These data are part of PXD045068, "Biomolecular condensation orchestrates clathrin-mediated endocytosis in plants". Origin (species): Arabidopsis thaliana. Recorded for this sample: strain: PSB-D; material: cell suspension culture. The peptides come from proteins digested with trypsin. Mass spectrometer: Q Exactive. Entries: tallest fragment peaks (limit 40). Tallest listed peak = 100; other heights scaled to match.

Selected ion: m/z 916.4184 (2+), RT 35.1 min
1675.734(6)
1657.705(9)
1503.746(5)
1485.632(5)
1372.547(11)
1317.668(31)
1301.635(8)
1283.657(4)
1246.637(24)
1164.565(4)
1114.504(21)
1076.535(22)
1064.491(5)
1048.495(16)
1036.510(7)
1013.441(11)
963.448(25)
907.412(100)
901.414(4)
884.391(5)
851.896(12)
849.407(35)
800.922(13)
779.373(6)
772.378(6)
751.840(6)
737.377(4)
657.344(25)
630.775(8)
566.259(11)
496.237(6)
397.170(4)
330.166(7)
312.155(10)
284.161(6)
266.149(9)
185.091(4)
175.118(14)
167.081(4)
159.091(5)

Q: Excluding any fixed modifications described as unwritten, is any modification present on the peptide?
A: None.

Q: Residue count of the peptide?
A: Length: 14 residues.

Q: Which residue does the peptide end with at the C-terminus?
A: Residue: arginine (R).

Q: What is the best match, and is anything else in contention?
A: {"ESLLEETEEDYYRR": "confident, 99%"}

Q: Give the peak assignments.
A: 175.118 y1, 657.344 y4, 772.378 y5, 901.414 y6, 566.259 y8^2, 630.775 y9^2, 751.840 y11^2, 851.896 y13^2, 330.166 b3, 1657.705 b13, 884.391 y6-NH3, 1013.441 y7-NH3, 1372.547 y10-NH3, 1485.632 y11-NH3, 312.155 b3-H2O, 907.412 precursor-H2O^2
Probably co-isolated: GADSWMAVESHAAEHQASVNAFSNAR, 3+, precursor 915.08. Ions: 779.373 y7, 1036.510 y10, 1164.565 y11, 1301.635 y12